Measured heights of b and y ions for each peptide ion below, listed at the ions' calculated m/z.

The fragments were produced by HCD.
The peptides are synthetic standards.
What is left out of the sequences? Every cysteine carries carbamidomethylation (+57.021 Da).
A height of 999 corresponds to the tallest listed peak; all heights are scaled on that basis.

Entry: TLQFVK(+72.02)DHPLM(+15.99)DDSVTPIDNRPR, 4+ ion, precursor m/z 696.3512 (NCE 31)
175.1190 999 y(1)
215.1390 807 b(2)
271.6615 657 y(4)^2
289.8314 76 y(7)^3
323.5139 66 y(8)^3
343.1976 388 b(3)
385.5474 9 y(10)^3
434.2434 197 y(7)^2
484.7672 49 y(8)^2
534.3015 15 y(9)^2
542.3157 141 y(4)
577.8174 345 y(10)^2
581.2894 172 y(15)^3
589.3344 9 b(5)
635.3309 205 y(11)^2
639.3084 90 b(16)^3
657.3427 51 y(5)
665.3181 231 y(17)^3
692.8444 184 y(12)^2
732.0234 645 y(18)^3
765.0462 366 y(19)^3
766.3621 52 y(13)^2
770.4268 32 y(6)
814.0690 559 y(20)^3
822.9041 46 y(14)^2
856.7552 170 y(21)^3
867.4796 226 y(7)
871.4305 745 y(15)^2
939.9600 45 y(16)^2
958.4589 64 b(16)^2
968.5272 61 y(8)
997.4734 63 y(17)^2
1063.5273 108 b(18)^2
1097.5315 95 y(18)^2
1147.0657 71 y(19)^2
1154.6277 18 y(10)
1251.6732 21 b(10)

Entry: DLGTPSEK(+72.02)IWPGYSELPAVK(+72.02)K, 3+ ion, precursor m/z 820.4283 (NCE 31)
147.1128 279 y(1)
229.1183 214 b(2)
286.1397 398 b(3)
307.6972 109 y(5)^2
347.2289 304 y(2)
387.1874 262 b(4)
446.2973 158 y(3)
517.3344 45 y(4)
582.3190 89 y(10)^2
614.3872 999 y(5)
630.8453 274 y(11)^2
727.4713 165 y(6)
780.4271 70 y(13)^2
943.5459 41 y(8)
1013.5150 304 b(9)
1260.6835 429 y(11)

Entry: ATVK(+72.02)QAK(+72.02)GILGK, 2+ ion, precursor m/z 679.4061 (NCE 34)
147.1128 759 y(1)
173.0921 337 b(2)
204.1343 999 y(2)
272.1605 286 b(3)
317.2183 869 y(3)
430.3024 73 y(4)
472.2766 174 b(4)
487.3239 653 y(5)
543.8295 291 y(9)^2
600.3351 229 b(5)
671.3723 88 b(6)
687.4399 459 y(6)
758.4771 983 y(7)
886.5356 850 y(8)
928.5098 59 b(8)
1086.6517 912 y(9)
1185.7201 311 y(10)

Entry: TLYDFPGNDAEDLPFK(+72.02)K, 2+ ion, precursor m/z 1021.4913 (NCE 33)
147.1128 104 y(1)
215.1390 703 b(2)
347.2289 271 y(2)
378.2024 42 b(3)
493.2293 204 b(4)
494.2973 91 y(3)
591.3501 999 y(4)
640.2977 36 b(5)
701.8461 280 y(12)^2
704.4341 374 y(5)
775.3803 92 y(13)^2
819.4611 141 y(6)
908.4149 48 b(8)
948.5037 71 y(7)
1019.5408 129 y(8)
1134.5677 92 y(9)
1248.6107 49 y(10)
1305.6321 141 y(11)
1402.6849 747 y(12)
1549.7533 57 y(13)
1664.7803 54 y(14)

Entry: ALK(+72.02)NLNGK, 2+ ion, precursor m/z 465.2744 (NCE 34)
147.1128 390 y(1)
185.1284 210 b(2)
204.1343 277 y(2)
216.1343 19 y(4)^2
273.1557 26 y(5)^2
318.1772 504 y(3)
373.2138 93 y(6)^2
385.2445 193 b(3)
429.7558 147 y(7)^2
431.2613 275 y(4)
499.2875 30 b(4)
545.3042 641 y(5)
745.4203 999 y(6)
858.5043 63 y(7)

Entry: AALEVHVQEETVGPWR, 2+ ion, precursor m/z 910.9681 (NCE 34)
143.0815 65 b(2)
175.1190 360 y(1)
256.1656 279 b(3)
385.2082 389 b(4)
458.2510 65 y(3)
484.2766 162 b(5)
515.2725 280 y(4)
614.3409 102 y(5)
621.3355 428 b(6)
669.3335 427 y(11)^2
715.3886 167 y(6)
718.8677 86 y(12)^2
720.4039 204 b(7)
783.3890 36 y(13)^2
839.9310 88 y(14)^2
844.4312 158 y(7)
973.4738 284 y(8)
977.5051 37 b(9)
1101.5323 946 y(9)
1200.6007 999 y(10)
1207.5953 41 b(11)
1337.6597 977 y(11)
1436.7281 194 y(12)
1565.7706 94 y(13)

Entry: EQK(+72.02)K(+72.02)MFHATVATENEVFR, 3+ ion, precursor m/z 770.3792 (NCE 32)
175.1190 999 y(1)
322.1874 204 y(2)
395.1942 13 b(5)^2
421.2558 93 y(3)
458.2245 181 b(3)
537.2579 35 b(7)^2
550.2984 12 y(4)
623.3002 56 b(9)^2
687.3441 312 y(12)^2
708.3530 40 b(11)^2
760.8782 7 y(13)^2
793.3839 132 y(6)
826.3985 120 y(14)^2
894.4316 160 y(7)
926.4565 296 y(15)^2
936.4495 26 b(6)
965.4687 353 y(8)
994.4751 14 b(16)^2
1026.5145 273 y(16)^2
1064.5371 78 y(9)
1165.5848 219 y(10)
1236.6219 63 y(11)
1373.6808 15 y(12)
1415.6987 38 b(11)
1520.7493 17 y(13)

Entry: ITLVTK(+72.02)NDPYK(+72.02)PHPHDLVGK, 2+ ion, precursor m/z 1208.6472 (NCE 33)
204.1343 120 y(2)
215.1390 385 b(2)
328.2231 223 b(3)
427.2915 128 b(4)
528.3392 97 b(5)
668.3726 139 y(6)
730.3882 86 y(12)^2
765.4254 853 y(7)
957.5251 116 b(8)
999.5370 750 y(9)
1199.6531 130 y(10)
1459.7692 999 y(12)
1574.7961 106 y(13)
1688.8391 167 y(14)

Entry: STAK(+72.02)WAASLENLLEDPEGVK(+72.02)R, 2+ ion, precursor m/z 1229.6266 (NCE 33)
175.1190 252 y(1)
189.0870 48 b(2)
375.2350 77 y(2)
460.2402 113 b(4)
531.3250 126 y(4)
717.3566 71 b(6)
757.4203 999 y(6)
788.3937 69 b(7)
872.4472 78 y(7)
1001.4898 61 y(8)
1114.5739 119 y(9)
1341.7009 76 y(11)
1470.7434 76 y(12)
1670.8595 75 y(14)

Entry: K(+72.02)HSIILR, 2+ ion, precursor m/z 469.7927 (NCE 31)
175.1190 555 y(1)
288.2030 192 y(2)
338.1823 754 b(2)
369.7347 893 y(6)^2
401.2871 309 y(3)
425.2143 22 b(3)
538.2984 222 b(4)
601.4032 999 y(5)
651.3824 100 b(5)
738.4621 387 y(6)
764.4665 53 b(6)